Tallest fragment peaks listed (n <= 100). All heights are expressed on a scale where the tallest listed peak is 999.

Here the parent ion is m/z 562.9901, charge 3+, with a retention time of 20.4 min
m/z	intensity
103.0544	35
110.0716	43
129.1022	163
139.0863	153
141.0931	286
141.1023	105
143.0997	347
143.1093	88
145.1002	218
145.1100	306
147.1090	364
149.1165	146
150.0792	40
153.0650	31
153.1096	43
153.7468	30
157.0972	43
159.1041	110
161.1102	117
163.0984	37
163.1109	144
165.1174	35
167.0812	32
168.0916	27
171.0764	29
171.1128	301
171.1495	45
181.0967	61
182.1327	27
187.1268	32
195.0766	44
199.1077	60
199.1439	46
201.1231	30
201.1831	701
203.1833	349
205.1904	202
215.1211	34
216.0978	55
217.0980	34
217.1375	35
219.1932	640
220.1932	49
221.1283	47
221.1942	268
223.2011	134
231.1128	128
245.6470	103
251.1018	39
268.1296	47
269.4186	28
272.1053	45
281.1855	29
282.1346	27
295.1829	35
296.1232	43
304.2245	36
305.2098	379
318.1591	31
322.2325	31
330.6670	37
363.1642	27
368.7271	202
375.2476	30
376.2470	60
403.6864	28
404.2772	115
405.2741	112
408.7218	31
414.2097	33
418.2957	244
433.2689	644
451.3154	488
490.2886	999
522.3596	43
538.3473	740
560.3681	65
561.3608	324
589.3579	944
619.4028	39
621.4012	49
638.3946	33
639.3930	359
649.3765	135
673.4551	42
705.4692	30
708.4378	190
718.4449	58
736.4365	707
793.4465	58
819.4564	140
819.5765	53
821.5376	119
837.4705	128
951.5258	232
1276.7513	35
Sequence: (itraq8)-QGVFTNPTSK(itraq8)
Match confidence: firm, 99%
PTMs: an iTRAQ 8-plex tag on the N-terminus and an iTRAQ 8-plex tag on K10
Chemical formula: C61[13C]14H123N19[15N]2O22
Theoretical neutral mass: 1685.9562 Da
Mass error: -4.6 ppm
Intensity explained: 42%
Cleavages seen: 8 of 9
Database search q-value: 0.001
Order not fixed by the main ion series: F4-T5
Assigned peaks: 490.2886 [b2], 589.3579 [b3], 538.3473 [y2], 433.2689 [b1], 451.3154 [y1], 305.2098 [tag ion], 639.3930 [y3], 561.3608 [a3], 171.1128 [int PT-CO], 368.7271 [y4 2+], 129.1022 [int GV-CO], 819.4564 [b5-H2O], 837.4705 [b5], 405.2741 [a1], 181.0967 [int PT-H2O], 199.1077 [int PT], 216.0978 [int TN], 157.0972 [int GV], 363.1642 [int FTN]

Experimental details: organism=Prorocentrum donghaiense. The study asks how temperature changes the proteome of the marine dinoflagellate Prorocentrum donghaiense. Cultures were acclimated semi-continuously at 19, 22, 25 and 28 °C, and two biological replicates per temperature were combined in one iTRAQ 8-plex set that was fractionated before LC-MS/MS. The sample: material: cells; medium: K medium in filtered seawater (30 psu); itraq mix: 19, 22, 25 and 28 °C, two biological replicates each. Digestion of the proteins employed trypsin. How were the spectra acquired? On Q Exactive, using HCD.